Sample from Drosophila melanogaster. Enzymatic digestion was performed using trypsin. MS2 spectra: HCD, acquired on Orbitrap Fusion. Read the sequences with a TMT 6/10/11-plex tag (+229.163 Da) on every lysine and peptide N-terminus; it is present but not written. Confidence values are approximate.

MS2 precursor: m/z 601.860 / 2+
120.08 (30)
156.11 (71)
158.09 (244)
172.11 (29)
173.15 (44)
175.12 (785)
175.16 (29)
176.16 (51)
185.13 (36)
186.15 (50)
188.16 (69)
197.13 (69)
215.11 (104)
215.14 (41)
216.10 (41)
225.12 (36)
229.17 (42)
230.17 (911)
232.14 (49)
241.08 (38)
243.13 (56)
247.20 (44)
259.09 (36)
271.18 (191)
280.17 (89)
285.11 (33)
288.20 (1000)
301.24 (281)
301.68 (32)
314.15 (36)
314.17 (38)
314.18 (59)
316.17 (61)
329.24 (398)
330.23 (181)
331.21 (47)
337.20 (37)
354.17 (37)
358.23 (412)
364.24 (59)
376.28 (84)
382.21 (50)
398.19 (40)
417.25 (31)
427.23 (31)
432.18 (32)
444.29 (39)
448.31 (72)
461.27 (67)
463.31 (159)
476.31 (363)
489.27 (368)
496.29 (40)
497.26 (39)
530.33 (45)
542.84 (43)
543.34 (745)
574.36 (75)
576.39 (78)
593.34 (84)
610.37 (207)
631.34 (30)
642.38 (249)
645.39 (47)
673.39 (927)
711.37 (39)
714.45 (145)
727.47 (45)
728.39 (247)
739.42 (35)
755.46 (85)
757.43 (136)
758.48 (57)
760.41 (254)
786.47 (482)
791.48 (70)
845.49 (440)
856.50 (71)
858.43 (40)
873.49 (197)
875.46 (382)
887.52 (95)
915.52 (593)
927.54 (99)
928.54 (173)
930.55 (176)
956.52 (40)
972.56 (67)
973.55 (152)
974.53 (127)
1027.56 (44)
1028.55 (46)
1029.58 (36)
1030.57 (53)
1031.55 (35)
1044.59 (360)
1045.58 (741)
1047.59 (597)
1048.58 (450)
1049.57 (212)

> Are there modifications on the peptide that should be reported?
Nope.

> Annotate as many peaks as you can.
y1-NH3 158.09, y1 175.12, cleaved tag 230.17, y2-NH3 271.18, y2 288.20, int ALE 314.17, int MLA 316.17, a1 330.23, b1 358.23, y3 417.25, a2 461.27, b2 489.27, y4 530.33, a3 574.36, precursor-NH3(2+) 593.34, a4 645.39, b4 673.39, y6 714.45, a5 758.48, b5 786.47, y7 845.49, a6 887.52, b6 915.52

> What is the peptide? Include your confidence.
QMLALELR
Confidence: confident

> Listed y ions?
y1, y2, y3, y4, y6 and y7.